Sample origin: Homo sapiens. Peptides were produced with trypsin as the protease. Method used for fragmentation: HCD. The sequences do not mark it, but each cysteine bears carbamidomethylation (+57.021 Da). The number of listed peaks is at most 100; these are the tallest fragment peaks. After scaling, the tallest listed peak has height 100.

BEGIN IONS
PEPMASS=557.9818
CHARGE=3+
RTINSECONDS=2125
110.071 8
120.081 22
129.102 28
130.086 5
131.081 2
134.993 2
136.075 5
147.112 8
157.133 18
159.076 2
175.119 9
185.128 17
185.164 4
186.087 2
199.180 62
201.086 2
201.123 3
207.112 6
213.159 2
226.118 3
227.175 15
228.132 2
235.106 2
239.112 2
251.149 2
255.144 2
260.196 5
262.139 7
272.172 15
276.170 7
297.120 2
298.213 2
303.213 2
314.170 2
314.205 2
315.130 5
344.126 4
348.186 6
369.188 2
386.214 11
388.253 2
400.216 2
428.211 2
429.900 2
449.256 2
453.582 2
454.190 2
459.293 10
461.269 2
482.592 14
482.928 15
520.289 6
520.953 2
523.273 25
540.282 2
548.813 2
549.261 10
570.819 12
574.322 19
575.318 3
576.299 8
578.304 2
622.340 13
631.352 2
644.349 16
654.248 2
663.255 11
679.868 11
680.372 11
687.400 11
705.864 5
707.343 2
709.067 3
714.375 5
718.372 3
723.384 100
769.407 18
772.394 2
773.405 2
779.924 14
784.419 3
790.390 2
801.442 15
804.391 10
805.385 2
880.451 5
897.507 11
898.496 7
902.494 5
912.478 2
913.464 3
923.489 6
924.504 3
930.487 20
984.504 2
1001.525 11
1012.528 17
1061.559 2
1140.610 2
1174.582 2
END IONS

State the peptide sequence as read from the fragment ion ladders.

Precursor m/z 557.9818 at 3+ works out to 1670.924 Da neutral mass.

Start at 19.018 (water plus a proton) and follow the y series from the C-terminus:
y1 175.119: +156.101 = R
y2 272.172: +97.053 = P
y3 386.214: +114.042 = N
y4 523.273: +137.059 = H
y5 622.340: +99.067 = V
y6 769.407: +147.067 = F
y7 897.507: +128.100 = K
y8 1012.528: +115.021 = D
MH+ minus the last y ion: 659.40 = an unread stretch

Stepping through the b ions from the N-terminus, beginning from a proton (1.007):
b2 227.175: +226.168 = tentatively L/I + L/I
b3 314.205: +87.030 = S

Joining the ladders at b 314.205 and y 1012.528: 346.21 = an unread stretch

Partial sequence: {226.168}S{346.21}DKFVHNPR.

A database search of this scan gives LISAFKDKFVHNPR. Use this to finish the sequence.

The gap of 226.168 is LI, calculated 226.168.
The gap of 346.21 is AFK, calculated 346.200.
Calculated mass 1670.926 Da; observed 1670.924 Da.

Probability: 99%
Labelled peaks: 110.07 [Imm-H]; 120.08 [Imm-F]; 131.08 [internal SA-CO]; 159.08 [internal SA]; 175.12 [y1]; 199.18 [a2]; 201.12 [internal IS]; 227.18 [b2]; 255.14 [y2-NH3]; 262.14 [y4²⁺]; 272.17 [y2]; 276.17 [internal FK]; 314.21 [b3]; 369.19 [y3-NH3]; 386.21 [y3]; 449.26 [y7²⁺]; 453.58 [y11³⁺]; 482.59 [y12³⁺]; 482.93 [y12³⁺ iso1]; 520.29 [y13³⁺]; 523.27 [y4]; 570.82 [y9²⁺]; 622.34 [y5]; 644.35 [y10²⁺]; 679.87 [y11²⁺]; 680.37 [y11²⁺ iso1]; 714.38 [y12-H2O²⁺]; 723.38 [y12²⁺]; 769.41 [y6]; 779.92 [y13²⁺]; 897.51 [y7]; 1012.53 [y8]